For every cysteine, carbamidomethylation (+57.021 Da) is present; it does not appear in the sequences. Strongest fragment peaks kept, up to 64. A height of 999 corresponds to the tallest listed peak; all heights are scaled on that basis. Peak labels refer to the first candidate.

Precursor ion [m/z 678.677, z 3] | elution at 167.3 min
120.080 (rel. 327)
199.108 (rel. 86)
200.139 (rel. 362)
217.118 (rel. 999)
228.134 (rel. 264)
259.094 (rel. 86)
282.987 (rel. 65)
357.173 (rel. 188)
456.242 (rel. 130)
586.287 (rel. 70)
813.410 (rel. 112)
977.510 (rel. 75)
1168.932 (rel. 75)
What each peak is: y2 +PT 217.118, b2 +NL 228.134, b3 +E 357.173, b4 +V 456.242, b8 977.510, y2-18 199.108, b7-17 813.410, a2 200.139, internal EE 259.094, Imm-F 120.080
Top hit: NLEVLNFFNNQIEELPT [0.90]
Chemical formula: C92H140N22O30
Intensity explained: 93%
Backbone bonds with an ion: 5 of 16
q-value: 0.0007
Organism: Homo sapiens
Measured neutral mass: 2033.009 Da
Specificity: one end was not made by the enzyme

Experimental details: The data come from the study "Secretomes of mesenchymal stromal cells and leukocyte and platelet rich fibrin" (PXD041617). Species of origin: Homo sapiens. Experimental condition: material: L-PRF conditioned medium; extract: conditioned medium, 3 kDa ultrafiltration. Enzyme used for proteolysis: trypsin. For these measurements the instrument was LTQ Orbitrap Elite and fragmentation was done by HCD.